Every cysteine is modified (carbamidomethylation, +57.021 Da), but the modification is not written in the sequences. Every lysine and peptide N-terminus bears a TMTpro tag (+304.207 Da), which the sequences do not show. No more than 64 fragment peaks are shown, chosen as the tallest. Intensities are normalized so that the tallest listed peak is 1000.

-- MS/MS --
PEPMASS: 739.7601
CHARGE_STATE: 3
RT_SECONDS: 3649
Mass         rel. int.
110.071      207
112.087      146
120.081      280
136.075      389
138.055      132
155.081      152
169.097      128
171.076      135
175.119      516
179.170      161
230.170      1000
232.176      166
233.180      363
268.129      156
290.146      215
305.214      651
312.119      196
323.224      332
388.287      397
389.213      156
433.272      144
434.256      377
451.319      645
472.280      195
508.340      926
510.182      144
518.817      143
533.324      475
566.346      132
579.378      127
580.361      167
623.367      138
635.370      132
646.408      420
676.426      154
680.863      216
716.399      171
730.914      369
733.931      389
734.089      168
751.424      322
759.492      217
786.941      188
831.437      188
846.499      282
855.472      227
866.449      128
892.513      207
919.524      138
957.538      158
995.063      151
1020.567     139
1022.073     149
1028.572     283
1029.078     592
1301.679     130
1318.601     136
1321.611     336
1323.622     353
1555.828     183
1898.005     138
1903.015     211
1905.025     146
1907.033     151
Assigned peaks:
m/z 305.214: intact tag
m/z 434.256: b1
m/z 451.319: y1
m/z 508.340: y2
m/z 533.324: b2
m/z 623.367: y3
m/z 646.408: b3
m/z 733.931: b7(2+)
m/z 734.089: prec-NH3(3+)
m/z 751.424: y4
m/z 759.492: b4
m/z 855.472: b9(2+)
m/z 866.449: y5
m/z 892.513: y10(2+)
m/z 919.524: b5
Likeliest peptide: EVILCKDQDGK
P(correct): 0.99
Modifications: only the fixed ones | Matched intensity: 33% | Bond coverage: 10 of 10 | Source protein: Syntenin-1 (SDCBP, O00560) | Taxon: Homo sapiens | Neutral mass: 2216.258 Da | Stretches of unproven order: none

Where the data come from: Taxonomy: Homo sapiens. The proteins were cleaved with trypsin. Instrument: Orbitrap Exploris 480, HCD.